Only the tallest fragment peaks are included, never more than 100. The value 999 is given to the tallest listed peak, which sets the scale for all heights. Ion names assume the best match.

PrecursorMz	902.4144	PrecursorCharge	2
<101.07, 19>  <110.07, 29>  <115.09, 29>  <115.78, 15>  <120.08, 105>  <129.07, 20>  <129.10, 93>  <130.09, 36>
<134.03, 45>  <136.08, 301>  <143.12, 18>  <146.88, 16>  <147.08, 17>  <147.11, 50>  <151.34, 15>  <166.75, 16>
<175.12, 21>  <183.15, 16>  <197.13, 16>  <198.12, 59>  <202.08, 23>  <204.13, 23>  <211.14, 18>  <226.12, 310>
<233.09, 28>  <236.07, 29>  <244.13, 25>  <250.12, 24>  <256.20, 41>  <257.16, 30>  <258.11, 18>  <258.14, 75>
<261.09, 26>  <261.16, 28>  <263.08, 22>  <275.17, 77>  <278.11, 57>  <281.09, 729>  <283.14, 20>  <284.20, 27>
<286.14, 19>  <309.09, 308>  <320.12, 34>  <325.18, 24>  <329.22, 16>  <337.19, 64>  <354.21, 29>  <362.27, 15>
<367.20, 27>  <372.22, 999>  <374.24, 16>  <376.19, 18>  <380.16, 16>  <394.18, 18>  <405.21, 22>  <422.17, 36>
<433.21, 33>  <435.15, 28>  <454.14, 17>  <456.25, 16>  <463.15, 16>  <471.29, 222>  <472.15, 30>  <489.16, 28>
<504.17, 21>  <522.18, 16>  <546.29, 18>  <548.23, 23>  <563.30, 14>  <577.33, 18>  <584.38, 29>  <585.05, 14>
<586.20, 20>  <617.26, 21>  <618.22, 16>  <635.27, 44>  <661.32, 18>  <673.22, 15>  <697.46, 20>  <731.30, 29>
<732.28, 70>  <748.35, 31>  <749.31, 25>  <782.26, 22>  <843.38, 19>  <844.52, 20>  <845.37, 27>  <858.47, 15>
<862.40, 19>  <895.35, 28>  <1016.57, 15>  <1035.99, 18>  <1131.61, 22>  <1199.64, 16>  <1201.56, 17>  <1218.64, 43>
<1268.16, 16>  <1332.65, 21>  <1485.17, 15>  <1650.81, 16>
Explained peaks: 147.11 y(1)+ +K | 275.17 y(2)+ +Q | 372.22 y(3)+ +P | 471.29 y(4)+ +V | 584.38 y(5)+ +I | 697.46 y(6)+ +L | 844.52 y(7)+ +F | 1016.57 y(9)+ +GD | 1131.61 y(10)+ +D | 1218.64 y(11)+ +S | 586.20 b(4)+ | 673.22 b(5)+ +S | 129.10 y(1)-H2O+ | 130.09 y(1)-NH3+ | 257.16 y(2)-H2O+ | 258.14 y(2)-NH3+ | 354.21 y(3)-H2O+ | 320.12 int(GDF) | 325.18 int(VPQ) | 374.24 int(FLI) | 376.19 int(DFL) | 433.21 int(GDFL) | 435.15 int(DGDF) | 101.07 imm Q | 120.08 imm F | 136.08 imm Y
Best match: C[+57.0215]FYN[+0.9840]SDGDFLIVPQK
Posterior probability: 0.99
Alternatives: none
Mods: carbamidomethylation on C1 and deamidation on N4
Chemical formula: C82H118N18O26S
Precursor error: -2.4 ppm
From protein: Homogentisate 1,2-dioxygenase (HGD, Q93099)
Position in protein: 146-160
Organism: Homo sapiens
Observed mass: 1802.814 Da
Residues whose order the peaks leave open: C1-N4, G7-D8

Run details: The biological source of the sample is Homo sapiens. Recorded for this sample: clinical group: histologically normal; time: adult; material: liver; extract: basic reversed-phase peptide fractionation; method: basic reversed-phase fractionation, LTQ Orbitrap Velos; fraction: 17. Digestion protease: trypsin. Fragment ions were generated by HCD.